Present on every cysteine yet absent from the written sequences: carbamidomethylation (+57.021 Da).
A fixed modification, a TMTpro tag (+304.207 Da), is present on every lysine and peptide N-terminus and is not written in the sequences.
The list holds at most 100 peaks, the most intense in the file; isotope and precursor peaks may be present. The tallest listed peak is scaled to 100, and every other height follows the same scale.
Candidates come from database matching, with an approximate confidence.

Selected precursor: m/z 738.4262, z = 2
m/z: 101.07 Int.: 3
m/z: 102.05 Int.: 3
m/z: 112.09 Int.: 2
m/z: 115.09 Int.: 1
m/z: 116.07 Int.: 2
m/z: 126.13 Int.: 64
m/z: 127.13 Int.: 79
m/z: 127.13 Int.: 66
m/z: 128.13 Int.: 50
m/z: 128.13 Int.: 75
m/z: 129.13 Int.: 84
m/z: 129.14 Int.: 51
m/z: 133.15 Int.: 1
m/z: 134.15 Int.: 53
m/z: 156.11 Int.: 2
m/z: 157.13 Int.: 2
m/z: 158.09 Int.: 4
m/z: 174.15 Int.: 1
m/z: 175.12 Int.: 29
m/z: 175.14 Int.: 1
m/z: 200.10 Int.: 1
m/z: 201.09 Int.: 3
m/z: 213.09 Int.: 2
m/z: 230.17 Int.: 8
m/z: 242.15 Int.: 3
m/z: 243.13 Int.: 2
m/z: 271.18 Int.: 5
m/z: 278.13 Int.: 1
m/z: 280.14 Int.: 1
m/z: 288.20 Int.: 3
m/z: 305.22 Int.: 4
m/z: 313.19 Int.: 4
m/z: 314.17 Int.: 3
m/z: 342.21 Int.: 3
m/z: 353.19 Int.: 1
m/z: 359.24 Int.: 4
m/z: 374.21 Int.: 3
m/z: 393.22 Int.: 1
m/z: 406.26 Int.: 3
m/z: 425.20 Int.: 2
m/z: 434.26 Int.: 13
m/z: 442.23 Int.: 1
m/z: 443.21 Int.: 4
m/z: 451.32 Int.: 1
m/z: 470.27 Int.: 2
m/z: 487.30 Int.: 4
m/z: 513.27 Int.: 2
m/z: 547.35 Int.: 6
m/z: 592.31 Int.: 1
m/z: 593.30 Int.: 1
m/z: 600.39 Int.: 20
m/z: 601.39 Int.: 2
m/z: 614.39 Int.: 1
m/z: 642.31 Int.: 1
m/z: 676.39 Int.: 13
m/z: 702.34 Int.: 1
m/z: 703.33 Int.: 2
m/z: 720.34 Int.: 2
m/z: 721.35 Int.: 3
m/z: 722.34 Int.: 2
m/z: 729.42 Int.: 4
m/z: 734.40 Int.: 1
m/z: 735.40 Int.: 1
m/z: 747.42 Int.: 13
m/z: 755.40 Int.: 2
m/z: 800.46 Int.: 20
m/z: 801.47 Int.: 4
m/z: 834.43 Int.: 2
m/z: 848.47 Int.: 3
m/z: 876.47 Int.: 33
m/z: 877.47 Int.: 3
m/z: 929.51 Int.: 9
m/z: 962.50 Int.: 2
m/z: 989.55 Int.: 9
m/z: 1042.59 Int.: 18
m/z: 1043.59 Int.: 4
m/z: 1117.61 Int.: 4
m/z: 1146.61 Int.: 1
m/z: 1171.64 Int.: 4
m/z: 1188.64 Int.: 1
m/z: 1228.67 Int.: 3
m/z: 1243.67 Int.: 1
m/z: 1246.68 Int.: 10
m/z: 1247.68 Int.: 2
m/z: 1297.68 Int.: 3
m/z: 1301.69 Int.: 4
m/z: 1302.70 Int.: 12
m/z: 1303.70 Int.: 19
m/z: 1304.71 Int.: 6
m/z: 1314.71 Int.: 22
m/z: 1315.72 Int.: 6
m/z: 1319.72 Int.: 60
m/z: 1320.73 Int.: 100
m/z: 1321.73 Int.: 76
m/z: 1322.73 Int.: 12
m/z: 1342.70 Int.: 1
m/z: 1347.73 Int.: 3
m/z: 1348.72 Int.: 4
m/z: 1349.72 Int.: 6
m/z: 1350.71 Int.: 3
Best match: EIEAEIQALR [confident]
PTMs: only the fixed ones
Molecular formula: C58[13C]7H111N15[15N]2O21
Calculated monoisotopic mass: 1474.8316 Da
Source protein: Neurofilament medium polypeptide (Nefm, P08553)
Location: 126-135
Precursor neutral mass: 1474.838 Da
Residues whose order the peaks leave open: none
Peak annotations: 175.12 -> y1 +R; 288.20 -> y2 +L; 359.24 -> y3 +A; 487.30 -> y4 +Q; 600.39 -> y5 +I; 729.42 -> y6 +E; 800.46 -> y7 +A; 929.51 -> y8 +E; 1042.59 -> y9 +I; 434.26 -> b1 +E; 547.35 -> b2 +I; 676.39 -> b3 +E; 747.42 -> b4 +A; 876.47 -> b5 +E; 989.55 -> b6 +I; 1117.61 -> b7 +Q; 1188.64 -> b8 +A; 158.09 -> y1-NH3; 271.18 -> y2-NH3; 342.21 -> y3-NH3; 470.27 -> y4-NH3; 406.26 -> a1; 848.47 -> a5; 313.19 -> internal-IQA; 314.17 -> internal-IEA; 442.23 -> internal-AEIQ; 443.21 -> internal-IEAE; 101.07 -> imm(Q); 102.05 -> imm(E); 112.09 -> imm(R-NH3); 305.22 -> whole tag; 126.13 -> reporter ion; 127.13 -> reporter ion; 127.13 -> reporter ion; 128.13 -> reporter ion; 128.13 -> reporter ion; 129.13 -> reporter ion; 129.14 -> reporter ion; 133.15 -> reporter ion; 134.15 -> reporter ion; 601.39 -> y5 13C; 801.47 -> y7 13C; 877.47 -> b5 13C; 1043.59 -> y9 13C

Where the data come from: The origin of the sample is Mus musculus. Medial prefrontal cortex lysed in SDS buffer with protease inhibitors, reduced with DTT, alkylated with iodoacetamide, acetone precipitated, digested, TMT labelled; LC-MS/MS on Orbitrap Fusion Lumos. Sample details: material: medial prefrontal cortex. The digest was prepared with trypsin. Run on Orbitrap Fusion Lumos.